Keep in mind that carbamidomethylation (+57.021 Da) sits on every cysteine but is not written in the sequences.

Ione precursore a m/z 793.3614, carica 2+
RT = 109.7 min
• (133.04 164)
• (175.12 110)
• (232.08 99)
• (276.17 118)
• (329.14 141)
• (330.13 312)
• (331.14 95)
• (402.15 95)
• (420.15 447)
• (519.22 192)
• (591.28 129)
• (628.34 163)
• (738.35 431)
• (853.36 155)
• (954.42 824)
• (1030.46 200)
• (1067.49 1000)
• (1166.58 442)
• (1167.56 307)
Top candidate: TSCAVITDFGEETR (firm, 99%)
PTMs: only the fixed ones
Elemental formula: C65H104N18O26S
Monoisotopic mass: 1584.7090 Da
Precursor error: -0.5 ppm
Explained intensity: 79%
Bonds covered: 8 of 13
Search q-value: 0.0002
Source protein: 40S ribosomal protein S12 (THAPSDRAFT_37628, B8CDP0)
Order not shown by the fragments: T1-A4, G10-E12
Identified fragments: 175.12 (y1), 276.17 (y2), 591.28 (y5), 738.35 (y6), 853.36 (y7), 954.42 (y8), 1067.49 (y9), 1166.58 (y10), 420.15 (b4), 519.22 (b5), 402.15 (b4-18), 232.08 (internal CA), 331.14 (internal CAV), 133.04 (imm(C(cam)))

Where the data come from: Conditions of this sample: organism: Thalassiosira pseudonana; strain: CCMP1335; material: whole cells; treatment: zinc added (no cobalt); time: log phase; medium: EDTA-buffered trace metal seawater medium. The digesting enzyme was trypsin. Instrument of acquisition: Q Exactive.